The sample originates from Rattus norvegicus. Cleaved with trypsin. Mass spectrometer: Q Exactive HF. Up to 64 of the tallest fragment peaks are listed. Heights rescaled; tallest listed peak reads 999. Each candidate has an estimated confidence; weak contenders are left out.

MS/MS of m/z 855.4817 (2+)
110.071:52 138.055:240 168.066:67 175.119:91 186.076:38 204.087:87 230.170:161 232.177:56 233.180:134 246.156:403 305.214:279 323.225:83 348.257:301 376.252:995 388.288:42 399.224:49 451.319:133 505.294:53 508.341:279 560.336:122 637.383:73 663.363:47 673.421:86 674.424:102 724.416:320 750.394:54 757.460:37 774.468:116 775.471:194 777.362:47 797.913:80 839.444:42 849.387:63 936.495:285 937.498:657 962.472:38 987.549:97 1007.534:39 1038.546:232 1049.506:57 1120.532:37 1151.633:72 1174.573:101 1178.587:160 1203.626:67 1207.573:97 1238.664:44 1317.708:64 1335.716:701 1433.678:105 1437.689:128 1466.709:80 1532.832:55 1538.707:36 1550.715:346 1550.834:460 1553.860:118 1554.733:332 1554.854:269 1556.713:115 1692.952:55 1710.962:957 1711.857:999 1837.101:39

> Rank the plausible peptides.
(tmtpro)-APSLTPDSEGK(tmtpro) (prob. 0.99)

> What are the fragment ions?
305.214 -> cleaved tag, 348.257 -> a1, 376.252 -> b1, 399.224 -> PSLT internal, 451.319 -> y1, 508.341 -> y2, 560.336 -> b3, 637.383 -> y3, 673.421 -> b4, 724.416 -> y4, 774.468 -> b5, 839.444 -> y5, 936.495 -> y6

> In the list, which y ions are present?
y1, y2, y3, y4, y5 and y6.

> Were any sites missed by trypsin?
No site was missed.

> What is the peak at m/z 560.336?
The signal at m/z 560.336 is annotated b3: the first 3 residues (APS), charge 1+.

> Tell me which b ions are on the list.
b1, b3, b4 and b5.